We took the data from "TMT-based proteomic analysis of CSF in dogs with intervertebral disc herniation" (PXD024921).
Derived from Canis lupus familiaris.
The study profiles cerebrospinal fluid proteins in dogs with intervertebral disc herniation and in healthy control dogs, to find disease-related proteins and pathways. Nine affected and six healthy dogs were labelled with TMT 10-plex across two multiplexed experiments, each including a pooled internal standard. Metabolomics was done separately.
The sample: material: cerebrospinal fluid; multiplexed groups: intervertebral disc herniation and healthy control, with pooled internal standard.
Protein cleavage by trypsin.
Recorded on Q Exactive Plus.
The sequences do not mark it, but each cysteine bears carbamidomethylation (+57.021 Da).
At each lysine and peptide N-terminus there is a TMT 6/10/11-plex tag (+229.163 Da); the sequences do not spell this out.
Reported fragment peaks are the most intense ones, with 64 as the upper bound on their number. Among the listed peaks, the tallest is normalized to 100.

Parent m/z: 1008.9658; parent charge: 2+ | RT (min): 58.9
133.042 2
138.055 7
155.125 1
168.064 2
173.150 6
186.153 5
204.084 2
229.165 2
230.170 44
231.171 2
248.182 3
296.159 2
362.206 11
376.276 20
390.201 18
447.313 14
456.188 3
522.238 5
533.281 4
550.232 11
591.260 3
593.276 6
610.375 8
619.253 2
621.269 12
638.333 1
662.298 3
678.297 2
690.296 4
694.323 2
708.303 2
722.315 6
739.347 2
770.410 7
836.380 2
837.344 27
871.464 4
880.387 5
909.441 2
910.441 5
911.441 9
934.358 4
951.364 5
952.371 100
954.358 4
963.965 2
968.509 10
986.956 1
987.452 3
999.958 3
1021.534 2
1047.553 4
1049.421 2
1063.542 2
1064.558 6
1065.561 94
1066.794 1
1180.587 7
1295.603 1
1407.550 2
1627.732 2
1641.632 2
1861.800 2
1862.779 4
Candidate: CCATDDPPTCYAK, firm, 99%
Theoretical neutral mass: 2015.9157 Da
Explained intensity: 80%
Backbone bonds with an ion: 11 of 12
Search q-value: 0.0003
Protein: Albumin (ALB, P49822)
Position in protein: 384-396
Species: Canis lupus
Neutral mass: 2015.917 Da
Fragment annotation: b6 (952.371) | y7 (1065.561) | intact tag (230.170) | b5 (837.344) | y1 (376.276) | b1 (390.201) | y2 (447.313) | b3 (621.269) | b2 (550.232) | a1 (362.206) | y6 (968.509) | y3 (610.375) | y4 (770.410) | y8 (1180.587) | a3 (593.276) | b4 (722.315) | a2 (522.238) | y7-H2O (1047.553) | internal PPTCYA (690.296) | y7++ (533.281) | b6-H2O (934.358) | p-H2O++ (999.958) | internal PPTC (456.188) | b7 (1049.421) | internal PPTCY (619.253) | a4 (694.323) | b10 (1407.550) | imm(C(cam)) (133.042) | y12 (1627.732) | internal PPT (296.159) | y9 (1295.603)